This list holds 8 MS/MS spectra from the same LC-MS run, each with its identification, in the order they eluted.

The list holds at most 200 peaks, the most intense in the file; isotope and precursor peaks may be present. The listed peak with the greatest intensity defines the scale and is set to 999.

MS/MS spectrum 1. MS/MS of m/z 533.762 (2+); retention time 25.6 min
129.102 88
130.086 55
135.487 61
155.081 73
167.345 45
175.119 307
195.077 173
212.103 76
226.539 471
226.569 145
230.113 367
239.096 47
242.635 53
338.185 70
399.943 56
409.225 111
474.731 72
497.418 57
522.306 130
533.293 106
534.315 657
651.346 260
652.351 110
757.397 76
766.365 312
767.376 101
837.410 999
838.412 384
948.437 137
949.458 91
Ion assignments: 175.12 is y(1) | 338.19 is y(2) | 409.23 is y(3) | 522.31 is y(4) | 651.35 is y(5) | 766.37 is y(6) | 837.41 is y(7) | 230.11 is b(2) | 948.44 is y(8)-17 | 474.73 is y(8)-17^2+ | 212.10 is b(2)-18 | 652.35 is y(5) isotope | 838.41 is y(7) isotope
First choice: TQADELAYR (confidence 99%)
Molecular formula: C45H71N13O17
Precursor neutral mass: 1065.509 Da

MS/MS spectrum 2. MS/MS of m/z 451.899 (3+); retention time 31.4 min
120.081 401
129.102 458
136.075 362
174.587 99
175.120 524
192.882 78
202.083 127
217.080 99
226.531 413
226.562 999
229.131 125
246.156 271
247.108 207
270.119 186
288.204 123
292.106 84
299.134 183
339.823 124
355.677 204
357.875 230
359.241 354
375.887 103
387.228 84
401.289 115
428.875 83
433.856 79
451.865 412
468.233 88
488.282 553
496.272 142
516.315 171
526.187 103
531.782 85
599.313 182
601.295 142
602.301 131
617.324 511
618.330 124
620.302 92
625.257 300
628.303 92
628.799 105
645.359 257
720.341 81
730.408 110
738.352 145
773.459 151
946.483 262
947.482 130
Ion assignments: 175.12 is y(1) | 288.20 is y(2) | 401.29 is y(3) | 516.32 is y(4) | 645.36 is y(5) | 773.46 is y(6) | 387.23 is y(6)^2+ | 496.27 is y(8)^2+ | 531.78 is y(9)^2+ | 136.08 is imm. Y
First choice: QYASMKEDIIR (confidence 99%)
Molecular formula: C58H96N16O19S
Protein match: W2 domain-containing protein (FOMPIDRAFT_1021680, S8EL27)
Precursor neutral mass: 1352.675 Da
Probable second peptide in the scan: VGDHSEIEELAR [z=3] - 246.16 is y(2) | 359.24 is y(3) | 488.28 is y(4) | 617.32 is y(5) | 625.26 is b(6) | 730.41 is y(6) | 946.48 is y(8)

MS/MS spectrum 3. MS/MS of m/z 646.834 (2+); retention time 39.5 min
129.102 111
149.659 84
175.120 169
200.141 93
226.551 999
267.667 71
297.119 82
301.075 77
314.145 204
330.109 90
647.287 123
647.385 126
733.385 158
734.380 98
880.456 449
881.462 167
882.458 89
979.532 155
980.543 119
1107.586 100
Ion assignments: 175.12 is y(1) | 733.39 is y(7) | 880.46 is y(8) | 979.53 is y(9) | 1107.59 is y(10) | 314.15 is b(3) | 297.12 is b(3)-17 | 881.46 is y(8) isotope | 882.46 is y(8) 2nd isotope | 980.54 is y(9) isotope
First choice: NAQVFTGASIER (confidence 90%)
Molecular formula: C55H89N17O19
Protein match: Zn(2)-C6 fungal-type domain-containing protein (FOMPIDRAFT_1034579, S8EPE8)
Precursor neutral mass: 1291.653 Da

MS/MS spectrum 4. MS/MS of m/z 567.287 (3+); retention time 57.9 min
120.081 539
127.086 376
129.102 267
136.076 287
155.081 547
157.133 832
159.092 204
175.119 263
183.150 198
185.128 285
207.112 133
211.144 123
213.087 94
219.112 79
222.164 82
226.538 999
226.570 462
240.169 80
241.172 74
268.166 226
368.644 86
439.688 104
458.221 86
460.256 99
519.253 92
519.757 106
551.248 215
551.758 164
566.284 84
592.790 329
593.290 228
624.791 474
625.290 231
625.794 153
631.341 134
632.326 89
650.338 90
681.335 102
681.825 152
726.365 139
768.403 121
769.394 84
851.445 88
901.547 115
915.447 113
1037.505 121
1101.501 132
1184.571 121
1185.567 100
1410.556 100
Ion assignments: 175.12 is y(1) | 631.34 is y(5) | 768.40 is y(6) | 915.45 is y(7) | 458.22 is y(7)^2+ | 1101.50 is y(9) | 551.25 is y(9)^2+ | 624.79 is y(10)^2+ | 681.34 is y(11)^2+ | 185.13 is b(2) | 1037.51 is y(9)-64 | 519.25 is y(9)-64^2+ | 1184.57 is y(10)-64 | 592.79 is y(10)-64^2+ | 157.13 is a(2) | 268.17 is LGP internal | 120.08 is imm. F | 519.76 is y(9)-64^2+ isotope | 593.29 is y(10)-64^2+ isotope | 625.29 is y(10)^2+ isotope | 625.79 is y(10)^2+ 2nd isotope | 1185.57 is y(10)-64 isotope
First choice: ALGPLFGEM[+15.9949]HDEIVR (confidence 99%)
Molecular formula: C75H118N20O23S
Protein match: Cytochrome P450 (FOMPIDRAFT_1118911, S8EBB4)
Precursor neutral mass: 1698.839 Da

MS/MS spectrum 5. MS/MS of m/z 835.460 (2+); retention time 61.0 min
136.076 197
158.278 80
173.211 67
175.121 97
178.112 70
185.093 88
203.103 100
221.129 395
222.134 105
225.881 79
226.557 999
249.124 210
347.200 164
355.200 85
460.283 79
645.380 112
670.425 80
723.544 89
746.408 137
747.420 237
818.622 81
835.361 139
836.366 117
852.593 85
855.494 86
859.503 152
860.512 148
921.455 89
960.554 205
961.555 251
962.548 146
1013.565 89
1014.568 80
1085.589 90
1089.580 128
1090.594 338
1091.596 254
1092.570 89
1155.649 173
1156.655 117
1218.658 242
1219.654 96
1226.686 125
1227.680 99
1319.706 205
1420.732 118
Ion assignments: 347.20 is y(3) | 460.28 is y(4) | 670.43 is y(6) | 855.49 is y(8) | 1013.57 is y(10) | 1155.65 is y(12) | 1226.69 is y(13) | 355.20 is b(4)-18 | 1014.57 is y(10) isotope | 1156.66 is y(12) isotope | 1227.68 is y(13) isotope
First choice: GLTTAAAAASANPLLAEK (confidence 90%)
Molecular formula: C72H124N20O25
Precursor neutral mass: 1668.905 Da

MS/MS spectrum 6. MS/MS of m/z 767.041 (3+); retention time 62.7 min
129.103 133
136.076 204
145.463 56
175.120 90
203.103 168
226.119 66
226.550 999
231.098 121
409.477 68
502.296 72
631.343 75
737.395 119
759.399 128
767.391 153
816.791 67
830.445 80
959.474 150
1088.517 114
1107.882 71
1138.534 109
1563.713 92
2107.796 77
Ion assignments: 175.12 is y(1) | 502.30 is y(4) | 631.34 is y(5) | 759.40 is y(6) | 830.45 is y(7) | 959.47 is y(8) | 1088.52 is y(9) | 1563.71 is y(13) | 231.10 is b(2) | 203.10 is a(2) | 226.12 is PQ internal | 136.08 is imm. Y
First choice: TETYKLPQSYEEAQEIVDR (confidence 99%)
Molecular formula: C100H155N25O37
Protein match: Phospholipase (FOMPIDRAFT_1039435, S8ER13)
Precursor neutral mass: 2298.101 Da

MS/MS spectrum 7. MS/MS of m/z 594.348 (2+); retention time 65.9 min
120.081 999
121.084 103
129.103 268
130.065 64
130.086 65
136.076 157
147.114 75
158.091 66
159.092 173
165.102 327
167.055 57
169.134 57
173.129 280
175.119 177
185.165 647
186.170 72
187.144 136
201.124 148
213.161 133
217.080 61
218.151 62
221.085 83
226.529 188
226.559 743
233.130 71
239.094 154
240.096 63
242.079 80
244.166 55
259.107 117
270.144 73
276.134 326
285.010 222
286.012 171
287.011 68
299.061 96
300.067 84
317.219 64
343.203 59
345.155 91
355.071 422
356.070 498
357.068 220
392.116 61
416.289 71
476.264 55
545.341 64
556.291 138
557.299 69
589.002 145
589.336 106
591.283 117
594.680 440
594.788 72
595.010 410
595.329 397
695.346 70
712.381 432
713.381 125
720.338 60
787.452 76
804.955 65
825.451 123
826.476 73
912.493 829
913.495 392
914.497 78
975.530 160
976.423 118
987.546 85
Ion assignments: 147.11 is y(1) | 317.22 is y(3) | 416.29 is y(4) | 545.34 is y(5) | 975.53 is y(9) | 213.16 is b(2) | 129.10 is y(1)-18 | 130.09 is y(1)-17 | 185.17 is a(2) | 186.17 is a(2) isotope
First choice: VITDTLEVLGK (confidence 90%)
Molecular formula: C53H94N12O18
Protein match: Ca3427-like PBP 2 domain-containing protein (FOMPIDRAFT_147903, S8EDX5)
Precursor neutral mass: 1186.681 Da

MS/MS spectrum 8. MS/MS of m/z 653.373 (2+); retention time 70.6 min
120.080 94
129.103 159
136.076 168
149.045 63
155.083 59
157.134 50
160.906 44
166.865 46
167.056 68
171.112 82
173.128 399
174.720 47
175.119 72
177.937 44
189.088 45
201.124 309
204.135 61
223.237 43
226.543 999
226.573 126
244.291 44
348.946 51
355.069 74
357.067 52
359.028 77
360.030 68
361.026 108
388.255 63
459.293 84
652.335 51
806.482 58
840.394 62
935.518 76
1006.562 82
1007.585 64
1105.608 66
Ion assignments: 204.14 is y(2) | 388.26 is y(4) | 459.29 is y(5) | 806.48 is y(8) | 935.52 is y(9) | 1006.56 is y(10) | 1105.61 is y(11) | 201.12 is b(2) | 129.10 is y(1)-18 | 173.13 is a(2) | 136.08 is imm. Y
First choice: TVVAEYAIALAGK (confidence 99%)
Molecular formula: C60H100N14O18
Protein match: Antiviral helicase (FOMPIDRAFT_1158982, S8EEM4)
Precursor neutral mass: 1304.731 Da

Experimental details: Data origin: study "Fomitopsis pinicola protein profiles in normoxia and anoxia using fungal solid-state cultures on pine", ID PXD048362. The sample material stems from Fomitopsis pinicola. Protein digestion was performed with trypsin. The instrument was Orbitrap Exploris 480.